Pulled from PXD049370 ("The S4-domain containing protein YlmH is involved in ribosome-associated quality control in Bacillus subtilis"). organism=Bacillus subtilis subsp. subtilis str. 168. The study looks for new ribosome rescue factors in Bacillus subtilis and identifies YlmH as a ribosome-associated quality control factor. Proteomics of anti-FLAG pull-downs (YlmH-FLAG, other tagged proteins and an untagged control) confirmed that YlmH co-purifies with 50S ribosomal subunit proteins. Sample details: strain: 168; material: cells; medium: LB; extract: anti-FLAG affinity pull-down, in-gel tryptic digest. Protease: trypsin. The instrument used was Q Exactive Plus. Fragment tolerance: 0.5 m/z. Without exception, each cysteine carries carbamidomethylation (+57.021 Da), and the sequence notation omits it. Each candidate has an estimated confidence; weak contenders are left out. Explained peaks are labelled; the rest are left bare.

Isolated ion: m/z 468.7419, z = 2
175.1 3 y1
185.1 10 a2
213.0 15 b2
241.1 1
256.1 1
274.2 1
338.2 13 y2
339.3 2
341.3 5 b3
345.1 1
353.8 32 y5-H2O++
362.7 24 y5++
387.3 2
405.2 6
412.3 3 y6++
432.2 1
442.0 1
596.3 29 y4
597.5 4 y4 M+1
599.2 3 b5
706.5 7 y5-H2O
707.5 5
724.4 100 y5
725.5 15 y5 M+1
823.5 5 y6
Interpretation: IVQEQ(+0.98)YR
ID confidence: 0.98
Alternative assignments: nothing close
Modified residues: deamidation on Q5 | Elemental formula: C41H65N11O14 | Cleavages seen: 5 of 6 | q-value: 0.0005 | Protein match: Ribosome-associated protein quality control protein P2 (rqcP2, P71020) | Taxon: Bacillus subtilis